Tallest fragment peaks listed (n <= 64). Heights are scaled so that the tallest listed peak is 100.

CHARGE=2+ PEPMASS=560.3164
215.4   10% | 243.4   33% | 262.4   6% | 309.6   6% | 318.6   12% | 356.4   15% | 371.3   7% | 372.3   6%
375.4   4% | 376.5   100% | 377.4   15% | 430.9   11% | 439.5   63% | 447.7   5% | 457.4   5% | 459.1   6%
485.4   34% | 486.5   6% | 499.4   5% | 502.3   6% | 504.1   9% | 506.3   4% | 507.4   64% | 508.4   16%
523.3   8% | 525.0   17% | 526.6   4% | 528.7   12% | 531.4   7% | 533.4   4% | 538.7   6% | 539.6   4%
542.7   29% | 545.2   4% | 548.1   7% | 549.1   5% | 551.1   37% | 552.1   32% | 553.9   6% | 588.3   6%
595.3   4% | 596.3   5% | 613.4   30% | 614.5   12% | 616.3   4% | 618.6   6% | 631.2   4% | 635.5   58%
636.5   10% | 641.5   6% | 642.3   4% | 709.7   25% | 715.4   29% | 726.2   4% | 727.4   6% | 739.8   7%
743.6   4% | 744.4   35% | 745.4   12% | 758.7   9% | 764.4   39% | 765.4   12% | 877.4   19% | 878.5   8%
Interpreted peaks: 376.5 -> y1 +K[TMT6plex] | 507.4 -> y2 +M | 635.5 -> y3 +Q | 764.4 -> y4 +E | 877.4 -> y5 +I | 439.5 -> y5^2+ | 504.1 -> y6^2+ +E | 243.4 -> b2 +LE | 356.4 -> b3 +I | 485.4 -> b4 +E | 613.4 -> b5 +Q | 744.4 -> b6 +M | 595.3 -> b5-H2O | 596.3 -> b5-NH3 | 727.4 -> b6-NH3 | 215.4 -> a2 | 457.4 -> a4 | 551.1 -> p-H2O^2+ | 377.4 -> y1 isotope | 486.5 -> b4 isotope | 508.4 -> y2 isotope | 614.5 -> b5 isotope | 636.5 -> y3 isotope | 745.4 -> b6 isotope | 765.4 -> y4 isotope | 878.5 -> y5 isotope
First choice: LEIEQMK[TMT6plex] [0.99]
Modified residues: a TMT 6/10/11-plex tag on K7 | Formula: C46[13C]4H87N10[15N]O15S | Calculated mass: 1118.6208 Da | Precursor mass error: -2.3 ppm | Intensity explained: 67% | Bond coverage: 6 of 6 | Residues the ladder does not order: none

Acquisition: The sample was obtained from Mus musculus. Experimental condition: strain: C2C12; material: myoblast cells; treatment: APEX-galectin-1 proximity labeling; extract: streptavidin enrichment of biotinylated proteins. The digest was prepared with trypsin. Note that the data were acquired on Orbitrap Fusion with CID fragmentation. Fragments were measured at unit resolution, so match them within 0.5 m/z.